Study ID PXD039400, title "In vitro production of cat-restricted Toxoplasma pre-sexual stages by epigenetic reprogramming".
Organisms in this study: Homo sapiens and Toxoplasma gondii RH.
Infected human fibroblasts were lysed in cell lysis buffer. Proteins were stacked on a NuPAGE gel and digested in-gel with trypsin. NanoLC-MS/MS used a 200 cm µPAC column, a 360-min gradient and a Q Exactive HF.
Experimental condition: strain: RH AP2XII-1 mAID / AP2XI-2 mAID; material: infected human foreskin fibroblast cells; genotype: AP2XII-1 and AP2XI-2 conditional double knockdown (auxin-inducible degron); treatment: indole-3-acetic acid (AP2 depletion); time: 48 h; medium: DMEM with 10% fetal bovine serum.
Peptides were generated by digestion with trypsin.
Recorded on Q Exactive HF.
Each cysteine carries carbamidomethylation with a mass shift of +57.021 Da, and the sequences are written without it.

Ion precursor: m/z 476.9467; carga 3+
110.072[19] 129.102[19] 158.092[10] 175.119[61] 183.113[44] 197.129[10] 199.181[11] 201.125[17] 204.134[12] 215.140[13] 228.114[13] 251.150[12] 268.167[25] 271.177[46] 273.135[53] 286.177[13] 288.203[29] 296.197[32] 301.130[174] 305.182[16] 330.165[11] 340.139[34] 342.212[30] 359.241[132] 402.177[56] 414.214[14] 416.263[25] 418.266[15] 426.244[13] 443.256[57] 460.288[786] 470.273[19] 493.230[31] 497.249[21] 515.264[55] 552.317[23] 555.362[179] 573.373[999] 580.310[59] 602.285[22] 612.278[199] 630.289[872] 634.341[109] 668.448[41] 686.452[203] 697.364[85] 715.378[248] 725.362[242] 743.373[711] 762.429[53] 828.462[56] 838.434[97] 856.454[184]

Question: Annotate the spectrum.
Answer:
- 175.119: y1
- 288.203: y2
- 359.241: y3
- 460.288: y4
- 573.373: y5
- 686.452: y6
- 301.130: b2
- 402.177: b3
- 515.264: b4
- 630.289: b5
- 743.373: b6
- 856.454: b7
- 158.092: y1-NH3
- 271.177: y2-NH3
- 342.212: y3-NH3
- 555.362: y5-H2O
- 668.448: y6-H2O
- 497.249: b4-H2O
- 612.278: b5-H2O
- 725.362: b6-H2O
- 273.135: a2
- 715.378: a6
- 828.462: a7
- 197.129: int. TL-H2O
- 215.140: int. TL
- 268.167: int. LTA-H2O
- 286.177: int. LTA
- 330.165: int. TLD
- 493.230: int. YTLD
- 110.072: imm. H

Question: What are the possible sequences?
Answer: HYTLDLLLTALR, probability 0.99

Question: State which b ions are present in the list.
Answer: b2, b3, b4, b5, b6 and b7.